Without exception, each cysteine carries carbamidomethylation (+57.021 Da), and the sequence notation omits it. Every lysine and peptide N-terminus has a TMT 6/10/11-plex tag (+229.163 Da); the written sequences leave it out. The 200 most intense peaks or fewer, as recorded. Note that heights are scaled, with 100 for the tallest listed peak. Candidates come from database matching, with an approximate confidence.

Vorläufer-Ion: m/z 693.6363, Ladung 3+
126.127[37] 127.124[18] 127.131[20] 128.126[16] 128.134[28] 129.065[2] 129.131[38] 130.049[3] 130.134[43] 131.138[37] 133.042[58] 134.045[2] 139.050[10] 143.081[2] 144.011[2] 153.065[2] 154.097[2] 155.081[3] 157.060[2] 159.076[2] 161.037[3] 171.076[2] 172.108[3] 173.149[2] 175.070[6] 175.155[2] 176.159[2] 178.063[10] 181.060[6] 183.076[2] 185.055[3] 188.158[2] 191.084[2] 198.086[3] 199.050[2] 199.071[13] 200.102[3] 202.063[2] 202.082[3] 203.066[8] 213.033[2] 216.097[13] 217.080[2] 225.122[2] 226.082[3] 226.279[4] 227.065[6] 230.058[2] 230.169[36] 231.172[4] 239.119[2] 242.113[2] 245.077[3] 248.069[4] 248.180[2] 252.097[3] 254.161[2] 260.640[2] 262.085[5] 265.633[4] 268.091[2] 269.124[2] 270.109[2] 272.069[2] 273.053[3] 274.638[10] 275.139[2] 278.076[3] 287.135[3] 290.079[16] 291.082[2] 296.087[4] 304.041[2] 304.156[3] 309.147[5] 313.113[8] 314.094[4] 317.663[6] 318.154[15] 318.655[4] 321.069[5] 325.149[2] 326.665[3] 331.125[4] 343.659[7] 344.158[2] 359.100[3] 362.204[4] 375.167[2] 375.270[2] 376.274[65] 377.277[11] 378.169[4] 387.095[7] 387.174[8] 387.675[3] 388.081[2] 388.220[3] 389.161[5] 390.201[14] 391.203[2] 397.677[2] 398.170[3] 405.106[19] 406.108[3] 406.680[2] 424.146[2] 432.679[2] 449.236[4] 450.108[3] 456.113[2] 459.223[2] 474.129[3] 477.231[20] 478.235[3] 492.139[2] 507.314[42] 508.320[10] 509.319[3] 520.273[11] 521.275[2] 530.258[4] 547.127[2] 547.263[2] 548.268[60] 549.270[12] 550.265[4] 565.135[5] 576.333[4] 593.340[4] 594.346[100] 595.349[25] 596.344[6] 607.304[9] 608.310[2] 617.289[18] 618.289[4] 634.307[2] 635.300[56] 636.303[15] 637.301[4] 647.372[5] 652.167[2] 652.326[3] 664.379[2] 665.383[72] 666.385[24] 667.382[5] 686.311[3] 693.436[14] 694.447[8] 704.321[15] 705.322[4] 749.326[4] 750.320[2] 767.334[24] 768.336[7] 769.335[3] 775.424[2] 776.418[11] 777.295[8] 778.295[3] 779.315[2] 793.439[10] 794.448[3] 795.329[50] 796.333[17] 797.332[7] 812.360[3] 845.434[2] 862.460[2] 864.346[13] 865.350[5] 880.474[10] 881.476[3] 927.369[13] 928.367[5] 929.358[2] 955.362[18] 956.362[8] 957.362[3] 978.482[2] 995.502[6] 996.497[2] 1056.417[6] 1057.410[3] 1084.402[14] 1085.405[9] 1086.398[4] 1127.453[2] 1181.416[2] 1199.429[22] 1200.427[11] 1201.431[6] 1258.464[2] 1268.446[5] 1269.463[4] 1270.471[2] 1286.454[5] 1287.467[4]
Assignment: CSASCCEDSQASMK
Confidence: 99%
Chemical formula: C74[13C]8H137N21[15N]2O31S4; Calculated monoisotopic mass: 2077.8943 Da; Precursor mass error: -3.5 ppm; Intensity explained: 79%; Bond coverage: 13 of 13; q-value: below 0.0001; Source protein: Protein FAM136A (FAM136A, Q96C01); Precursor neutral mass: 2077.887 Da; Order not shown by the fragments: none
Peak labels:
ion	m/z
y1	376.274
y2	507.314
y2²⁺	254.161
y3	594.346
y4	665.383
y5	793.439
y6	880.474
y7	995.502
b1	390.201
b2	477.231
b3	548.268
b4	635.300
b5	795.329
b6	955.362
b7	1084.402
b8	1199.429
b9	1286.454
y3-H2O	576.333
y4-H2O	647.372
y5-H2O	775.424
y5-NH3	776.418
y5-H2O²⁺	388.220
y6-H2O	862.460
b2-H2O	459.223
b3-H2O	530.258
b4-H2O	617.289
b8-H2O	1181.416
b9-H2O	1268.446
a1	362.204
a2	449.236
a3	520.273
a4	607.304
a5	767.334
a6	927.369
a9	1258.464
internal SA	159.076
internal QA-CO	172.108
internal DS-CO	175.070
internal DS-H2O	185.055
internal SQ-H2O	198.086
internal QA	200.102
internal DS	203.066
internal SQ	216.097
internal ED-CO	217.080
internal ED-H2O	227.065
internal SC-H2O	230.058
internal ED	245.077
internal SC	248.069
internal CE-CO	262.085
internal SQA-H2O	269.124
internal CE-H2O	272.069
internal SQA	287.135
internal CE	290.079
internal DSQ-H2O	313.113
internal CC	321.069
internal DSQ	331.125
internal CED-H2O	387.095
internal CED	405.106
internal CCE	450.108
internal CEDS	492.139
internal CCED	565.135
imm C(cam)	133.042
intact tag	230.169
tag reporter	126.127
tag reporter	127.124
tag reporter	127.131
tag reporter	128.126
tag reporter	128.134
tag reporter	129.131
tag reporter	130.134
tag reporter	131.138
imm C(cam) M+1	134.045
intact tag M+1	231.172
internal CE M+1	291.082
y1 M+1	377.277
b1 M+1	391.203
internal CED M+1	406.108
b2 M+1	478.235
y2 M+1	508.320
y2 M+2	509.319
a3 M+1	521.275
b3 M+1	549.270
y3 M+1	595.349
a4 M+1	608.310
b4-H2O M+1	618.289
b4 M+1	636.303
b4 M+2	637.301
y4 M+1	666.385
a5 M+1	768.336
a5 M+2	769.335
y5 M+1	794.448
b5 M+1	796.333
b5 M+2	797.332
y6 M+1	881.476
a6 M+1	928.367
b6 M+1	956.362
b6 M+2	957.362
y7 M+1	996.497
b7 M+1	1085.405
b8 M+1	1200.427
b8 M+2	1201.431
b9 M+1	1287.467

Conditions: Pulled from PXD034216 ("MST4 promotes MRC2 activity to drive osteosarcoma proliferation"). Taxon: Homo sapiens. Sample details: strain: SaOS-2; material: osteosarcoma cells; tmt mix: MST4 overexpression and empty vector control, three replicates each. Proteins were subjected to digestion with trypsin. Instrument = Orbitrap Fusion; fragmentation = HCD.